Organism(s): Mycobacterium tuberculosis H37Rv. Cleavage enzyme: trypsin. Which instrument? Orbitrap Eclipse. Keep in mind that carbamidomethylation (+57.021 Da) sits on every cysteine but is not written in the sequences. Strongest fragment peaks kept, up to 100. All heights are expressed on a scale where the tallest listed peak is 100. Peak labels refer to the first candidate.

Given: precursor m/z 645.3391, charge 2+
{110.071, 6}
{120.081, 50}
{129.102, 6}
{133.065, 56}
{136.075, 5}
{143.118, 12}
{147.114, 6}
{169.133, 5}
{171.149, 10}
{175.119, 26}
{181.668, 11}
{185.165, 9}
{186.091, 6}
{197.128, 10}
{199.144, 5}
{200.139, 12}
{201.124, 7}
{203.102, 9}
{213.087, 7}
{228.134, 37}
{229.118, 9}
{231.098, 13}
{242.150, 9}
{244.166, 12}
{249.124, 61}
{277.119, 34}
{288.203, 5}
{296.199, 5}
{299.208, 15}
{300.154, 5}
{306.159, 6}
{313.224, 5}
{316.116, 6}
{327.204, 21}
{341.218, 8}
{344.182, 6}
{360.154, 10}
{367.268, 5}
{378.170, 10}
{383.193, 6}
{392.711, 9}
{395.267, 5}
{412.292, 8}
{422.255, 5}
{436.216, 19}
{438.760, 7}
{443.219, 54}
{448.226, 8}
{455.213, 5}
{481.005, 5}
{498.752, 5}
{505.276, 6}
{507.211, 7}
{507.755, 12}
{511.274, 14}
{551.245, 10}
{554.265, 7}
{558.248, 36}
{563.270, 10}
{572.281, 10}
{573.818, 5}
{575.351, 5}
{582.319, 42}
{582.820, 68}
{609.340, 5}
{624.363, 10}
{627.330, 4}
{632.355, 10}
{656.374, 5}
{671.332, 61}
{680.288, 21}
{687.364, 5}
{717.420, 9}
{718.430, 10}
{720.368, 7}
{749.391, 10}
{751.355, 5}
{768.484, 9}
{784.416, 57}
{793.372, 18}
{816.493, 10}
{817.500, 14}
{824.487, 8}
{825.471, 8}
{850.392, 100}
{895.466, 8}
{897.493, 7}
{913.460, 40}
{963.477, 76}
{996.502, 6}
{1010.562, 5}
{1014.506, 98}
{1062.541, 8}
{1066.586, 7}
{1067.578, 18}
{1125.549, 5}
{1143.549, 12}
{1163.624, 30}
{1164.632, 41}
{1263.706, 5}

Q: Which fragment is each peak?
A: 175.119 -> y1, 200.139 -> a3, 228.134 -> b3, 299.208 -> a4, 300.154 -> int. GLE, 327.204 -> b4, 436.216 -> y4, 551.245 -> y5, 680.288 -> y6, 793.372 -> y7, 850.392 -> y8, 963.477 -> y9, 1062.541 -> y10

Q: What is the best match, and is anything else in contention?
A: GGLVLGLEDSSSR (prob. 99%)
Probable second peptide in the scan: FETELLDHMR (2+, m/z 645.81): 277.119 -> b2, 306.159 -> y2, 378.170 -> b3, 443.219 -> y3, 507.211 -> b4, 558.248 -> y4, 671.332 -> y5, 784.416 -> y6, 913.460 -> y7, 1014.506 -> y8, 1143.549 -> y9